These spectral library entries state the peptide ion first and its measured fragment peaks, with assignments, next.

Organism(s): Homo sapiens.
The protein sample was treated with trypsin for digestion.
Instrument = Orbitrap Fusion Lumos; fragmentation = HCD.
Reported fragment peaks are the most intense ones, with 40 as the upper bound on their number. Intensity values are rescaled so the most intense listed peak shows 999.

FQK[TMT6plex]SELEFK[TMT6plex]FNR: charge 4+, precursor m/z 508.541
110.07 70
120.08 999 imm F
136.08 53
165.10 230
175.12 146 y1
178.33 78
217.08 44 internal SE
230.17 663 whole tag
242.08 62
259.11 84 b2-NH3
276.13 104 b2
313.24 84
317.20 65 b3²⁺
330.27 62
376.28 112
386.26 84
445.30 62 internal K[TMT6plex]S
470.78 157 y5²⁺
486.32 103 internal QK[TMT6plex]
535.30 173 y6²⁺
556.33 59 internal K[TMT6plex]SE-H2O
574.34 85 internal K[TMT6plex]SE
580.00 54
580.34 70
586.01 482 y10³⁺
586.34 572 y10³⁺ M+1
591.84 480 y7²⁺
623.02 133
628.70 78 y11³⁺
647.37 57 y8-H2O²⁺
647.86 49 y8-NH3²⁺
656.37 93 y8²⁺
699.88 317 y9²⁺
791.44 69
799.46 45
799.95 130
800.45 144
855.47 43
1025.56 71
1241.63 56
Conf.: 99%